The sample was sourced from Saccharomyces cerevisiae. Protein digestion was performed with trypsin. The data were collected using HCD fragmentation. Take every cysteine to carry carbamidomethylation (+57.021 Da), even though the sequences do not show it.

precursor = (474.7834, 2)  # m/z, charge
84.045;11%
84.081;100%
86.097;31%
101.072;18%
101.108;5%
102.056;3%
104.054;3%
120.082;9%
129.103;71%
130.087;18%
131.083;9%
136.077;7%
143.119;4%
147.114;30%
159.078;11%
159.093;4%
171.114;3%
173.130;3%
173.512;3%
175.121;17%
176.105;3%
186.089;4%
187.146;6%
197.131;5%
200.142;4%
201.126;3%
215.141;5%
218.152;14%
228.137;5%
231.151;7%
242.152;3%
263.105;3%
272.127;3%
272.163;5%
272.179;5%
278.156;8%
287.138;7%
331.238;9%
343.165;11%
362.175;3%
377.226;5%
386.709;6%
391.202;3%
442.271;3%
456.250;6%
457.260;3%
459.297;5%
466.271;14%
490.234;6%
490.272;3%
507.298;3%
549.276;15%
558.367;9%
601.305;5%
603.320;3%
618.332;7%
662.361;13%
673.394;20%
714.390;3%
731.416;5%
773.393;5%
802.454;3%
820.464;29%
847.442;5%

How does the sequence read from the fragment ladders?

Precursor m/z 474.7834, charge 2+, neutral mass 947.552 Da.

y-ion series, C-terminus onward, starting at 19.018 (water plus a proton):
y1 147.114: +128.096 = K
y2 218.152: +71.038 = A
y3 331.238: +113.086 = L/I
y4 459.297: +128.059 = Q
y5 558.367: +99.070 = V
y6 673.394: +115.027 = D
y7 820.464: +147.070 = F
Spacing between the final y ion and MH+: 128.10 = K

b series, N-terminal end first, starting from the mass of a proton (1.007):
b? 391.202: +390.195 = unidentified residues
b? 490.272: +99.070 = V
b? 618.332: +128.060 = Q
b? 731.416: +113.084 = L/I
b? 802.454: +71.038 = A
Last b ion to whole peptide (MH+, less water): 128.09 = K

The matching peptide is KFDVQLAK; 947.544 Da is its calculated mass. The steps do not tell L from I, so the letters chosen there are not shown by the ladders.

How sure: 99%
Ions assigned:
84.081: immonium K-NH3
129.103: y1-H2O+
86.097: immonium L/I
147.114: y1+
820.464: y7+
673.394: y6+
101.072: immonium Q
130.087: y1-NH3+
218.152: y2+
466.271: precursor-NH3++
84.045: immonium Q-NH3
343.165: internal DVQ
331.238: y3+
558.367: y5+
120.082: immonium F
618.332: b5+
490.234: internal FDVQ
456.250: internal DVQL
601.305: b5-NH3+
459.297: y4+
101.108: a1+
731.416: b6+
200.142: y2-H2O+
201.126: y2-NH3+
362.175: internal FDV
490.272: b4+
391.202: b3+
442.271: y4-NH3+
802.454: b7+
714.390: b6-NH3+